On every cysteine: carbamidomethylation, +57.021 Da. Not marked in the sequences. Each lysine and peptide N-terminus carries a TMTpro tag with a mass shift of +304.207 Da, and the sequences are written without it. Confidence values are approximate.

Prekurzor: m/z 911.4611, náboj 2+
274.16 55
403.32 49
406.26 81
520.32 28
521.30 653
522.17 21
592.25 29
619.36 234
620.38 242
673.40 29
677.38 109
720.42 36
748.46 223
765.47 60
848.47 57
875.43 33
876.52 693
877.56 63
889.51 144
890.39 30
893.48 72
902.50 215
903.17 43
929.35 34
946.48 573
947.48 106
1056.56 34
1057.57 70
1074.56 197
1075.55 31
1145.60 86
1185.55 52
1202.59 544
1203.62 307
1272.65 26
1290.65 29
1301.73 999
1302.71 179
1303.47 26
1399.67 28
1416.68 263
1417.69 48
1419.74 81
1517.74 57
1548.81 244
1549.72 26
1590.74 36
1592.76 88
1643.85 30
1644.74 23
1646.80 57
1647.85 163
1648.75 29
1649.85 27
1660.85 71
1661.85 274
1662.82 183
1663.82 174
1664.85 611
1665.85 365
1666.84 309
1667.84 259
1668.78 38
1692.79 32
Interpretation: TDVGAQPTESEEVR [confident]
PTMs: only the fixed ones
Elemental formula: C69[13C]7H125N19[15N]2O30
Error: -0.0 ppm
Intensity explained: 63%
Backbone bonds with an ion: 10 of 13
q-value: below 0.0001
Source protein: 2-hydroxyhepta-2,4-diene-1,7-dioate isomerase (KY5_2588c, A0A291Q7V5)
Organism: Streptomyces formicae
Precursor neutral mass: 1820.908 Da
Stretches of unproven order: A5-Q6, P7-E9
Annotation: 1301.73 is y12, 876.52 is b6, 521.30 is b2, 946.48 is y8, 1202.59 is y11, 1416.68 is y13, 1548.81 is b12, 620.38 is b3, 619.36 is y5, 748.46 is b5 or y6, 902.50 is p-18(2+), 1074.56 is y9 or b8, 1302.71 is y12 13C, 1647.85 is b13, 677.38 is b4, 947.48 is y8 13C, 1145.60 is y10, 406.26 is b1, 1419.74 is b11, 877.56 is b6 13C, 848.47 is a6, 274.16 is y2, 403.32 is y3, 1417.69 is y13 13C, 720.42 is a5, 1290.65 is b10, 1648.75 is b13 13C, 1399.67 is y13-17, 1272.65 is b10-18, 1549.72 is b12 13C, 522.17 is b2 13C

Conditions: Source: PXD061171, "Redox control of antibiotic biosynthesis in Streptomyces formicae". Organism of origin: Streptomyces formicae. Sample details: material: whole-cell biomass; medium: SFM agar; time: 5 days growth. Enzyme: trypsin. The instrument was Orbitrap Eclipse, and the fragmentation method was CID. Fragment masses are of low resolution, good to about 0.5 m/z.